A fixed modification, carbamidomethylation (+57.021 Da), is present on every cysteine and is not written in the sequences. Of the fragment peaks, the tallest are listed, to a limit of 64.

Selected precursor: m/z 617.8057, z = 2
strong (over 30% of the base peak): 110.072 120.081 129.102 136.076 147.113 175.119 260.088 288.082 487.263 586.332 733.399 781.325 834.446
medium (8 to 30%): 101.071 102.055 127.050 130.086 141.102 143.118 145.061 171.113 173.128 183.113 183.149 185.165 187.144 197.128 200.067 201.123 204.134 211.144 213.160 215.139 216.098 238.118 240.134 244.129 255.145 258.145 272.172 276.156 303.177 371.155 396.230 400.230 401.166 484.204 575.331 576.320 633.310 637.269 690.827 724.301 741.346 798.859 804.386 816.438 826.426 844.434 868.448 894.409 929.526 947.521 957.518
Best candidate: [Carbamyl]-DEITFVSGAPR, highly likely, 85%
Modifications: carbamylation on the N-terminus | Molecular formula: C53H83N15O19 | Calculated mass: 1233.5990 Da | Precursor mass error: -1.7 ppm | Intensity explained: 41% | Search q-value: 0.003 | Organism: Homo sapiens | Observed mass: 1233.597 Da
Ions assigned: 175.119 -> y1; 272.172 -> y2; 400.230 -> y4; 487.263 -> y5; 586.332 -> y6; 733.399 -> y7; 834.446 -> y8; 288.082 -> b2; 401.166 -> b3; 255.145 -> y2-NH3; 816.438 -> y8-H2O; 929.526 -> y9-H2O; 484.204 -> b4-H2O; 260.088 -> a2; 216.098 -> int. SGA; 244.129 -> int. VSG; 102.055 -> immonium E; 120.081 -> immonium F

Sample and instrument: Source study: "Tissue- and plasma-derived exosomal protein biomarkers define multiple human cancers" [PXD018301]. Organisms in this study: Homo sapiens and Mus musculus. Sample details: strain: 4T1 (breast cancer cell line); material: exosomes from cell culture supernatant; extract: sequential ultracentrifugation, tryptic digest. Digest: trypsin. Dissociation method: HCD.